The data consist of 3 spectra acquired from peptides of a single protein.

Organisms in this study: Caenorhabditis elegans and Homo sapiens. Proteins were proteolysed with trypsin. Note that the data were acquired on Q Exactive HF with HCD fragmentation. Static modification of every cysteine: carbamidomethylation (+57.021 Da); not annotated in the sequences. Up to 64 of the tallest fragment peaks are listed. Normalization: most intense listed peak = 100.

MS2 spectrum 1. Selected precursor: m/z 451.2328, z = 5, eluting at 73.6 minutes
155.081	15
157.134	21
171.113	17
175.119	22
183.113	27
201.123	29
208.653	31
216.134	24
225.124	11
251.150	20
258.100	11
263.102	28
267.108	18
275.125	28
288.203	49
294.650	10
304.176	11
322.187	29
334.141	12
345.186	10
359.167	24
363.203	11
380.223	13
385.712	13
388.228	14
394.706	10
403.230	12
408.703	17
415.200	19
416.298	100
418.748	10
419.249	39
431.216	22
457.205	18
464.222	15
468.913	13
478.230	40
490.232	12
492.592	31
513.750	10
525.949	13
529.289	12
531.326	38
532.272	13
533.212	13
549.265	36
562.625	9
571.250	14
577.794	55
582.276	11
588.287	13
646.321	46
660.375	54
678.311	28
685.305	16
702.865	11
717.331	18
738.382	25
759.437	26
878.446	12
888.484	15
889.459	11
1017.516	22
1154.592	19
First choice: SKFDAEVALHHEEVEDLRK (0.99)
Fragment assignments:
171.11 internal-VA
208.65 y3++
216.13 b2
251.15 internal-LH
263.10 internal-FD
267.11 internal-HE
275.13 internal-HH
322.19 internal-ALH
334.14 internal-FDA
345.19 b3-H2O
363.20 b3
380.22 y6++
416.30 y3
431.22 y10+++
468.91 y11+++
478.23 b4
492.59 y12+++
531.33 y4
533.21 internal-HHEE
549.27 b5
577.79 y9++
646.32 y10++
660.38 y5
678.31 b6
702.87 y11++
738.38 y12++
759.44 y6
888.48 y7
1017.52 y8
1154.59 y9

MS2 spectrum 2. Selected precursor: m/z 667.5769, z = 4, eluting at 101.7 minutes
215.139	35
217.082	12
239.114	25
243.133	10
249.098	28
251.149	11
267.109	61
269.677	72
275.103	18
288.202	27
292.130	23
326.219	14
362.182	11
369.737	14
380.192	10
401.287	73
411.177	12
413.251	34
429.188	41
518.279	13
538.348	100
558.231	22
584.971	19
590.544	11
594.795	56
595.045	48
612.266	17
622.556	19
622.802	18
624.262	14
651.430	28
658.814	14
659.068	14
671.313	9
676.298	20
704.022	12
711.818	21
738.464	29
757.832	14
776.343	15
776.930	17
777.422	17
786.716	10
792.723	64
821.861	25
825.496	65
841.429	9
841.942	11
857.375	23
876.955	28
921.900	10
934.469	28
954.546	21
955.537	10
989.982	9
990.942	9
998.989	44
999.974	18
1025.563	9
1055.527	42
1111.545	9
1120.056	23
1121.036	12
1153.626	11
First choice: YQHELEDAEGRADQAESSLHLIR (0.99)
Fragment assignments:
215.14 internal-EL-CO
217.08 internal-ES
239.11 internal-HE-CO
243.13 internal-EL
249.10 internal-HE-H2O
251.15 internal-LH
267.11 internal-HE
269.68 y4++
275.10 b2-NH3
288.20 y2
292.13 b2
326.22 y5++
362.18 internal-HEL-H2O
369.74 y6++
380.19 internal-HEL
401.29 y3
411.18 b3-H2O
413.25 y7++
429.19 b3
518.28 y14+++
538.35 y4
558.23 b4
584.97 y16+++
594.80 y21++++
595.05 y21++++ iso1
651.43 y5
671.31 b5
704.02 y19+++
738.46 y6
757.83 b13++
792.72 y21+++
821.86 b14++
825.50 y7
841.43 y15++
857.38 b15++
876.96 y16++
921.90 b16++
934.47 y17++
954.55 y8
989.98 y18-H2O++
998.99 y18++
1025.56 y9
1055.53 y19++
1111.55 y20-NH3++
1120.06 y20++
1153.63 y10

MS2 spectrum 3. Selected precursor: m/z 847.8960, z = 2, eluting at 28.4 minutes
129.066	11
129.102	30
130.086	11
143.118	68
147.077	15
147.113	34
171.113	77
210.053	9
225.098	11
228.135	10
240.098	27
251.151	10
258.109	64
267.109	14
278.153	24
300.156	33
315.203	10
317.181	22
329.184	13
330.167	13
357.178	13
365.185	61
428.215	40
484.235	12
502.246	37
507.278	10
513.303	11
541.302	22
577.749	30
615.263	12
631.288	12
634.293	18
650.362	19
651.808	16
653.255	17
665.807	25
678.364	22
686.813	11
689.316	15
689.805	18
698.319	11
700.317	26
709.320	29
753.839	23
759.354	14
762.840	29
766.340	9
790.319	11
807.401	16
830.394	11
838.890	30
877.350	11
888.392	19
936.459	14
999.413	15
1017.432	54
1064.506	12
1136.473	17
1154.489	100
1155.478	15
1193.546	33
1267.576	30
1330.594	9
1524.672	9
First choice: AVEQLHEEQEHSMK (0.99)
Fragment assignments:
129.10 y1-H2O
130.09 y1-NH3
143.12 a2
147.11 y1
171.11 b2
225.10 internal-HS
240.10 internal-EQ-H2O
251.15 internal-LH
258.11 internal-EQ
267.11 internal-HE
278.15 y2
300.16 b3
357.18 internal-VEQ
365.19 y3
428.22 b4
484.24 y4-H2O
502.25 y4
513.30 a5
541.30 b5
577.75 y9++
631.29 y5
634.29 y10++
650.36 a6
665.81 b11++
678.36 b6
689.32 y11-H2O++
689.81 y11-NH3++
698.32 y11++
700.32 b12-H2O++
709.32 b12++
753.84 y12-H2O++
759.35 y6
762.84 y12++
807.40 b7
838.89 precursor-H2O++
888.39 y7
999.41 y8-H2O
1017.43 y8
1064.51 b9
1136.47 y9-H2O
1154.49 y9
1193.55 b10
1267.58 y10
1330.59 b11
1524.67 y12

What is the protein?
Paramyosin (unc-15, P10567, Caenorhabditis elegans).

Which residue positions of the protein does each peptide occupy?
SKFDAEVALHHEEVEDLRK (300-318), AVEQLHEEQEHSMK (693-706), YQHELEDAEGRADQAESSLHLIR (827-849).

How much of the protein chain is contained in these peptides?
covered=56; length=872 residues; coverage=6%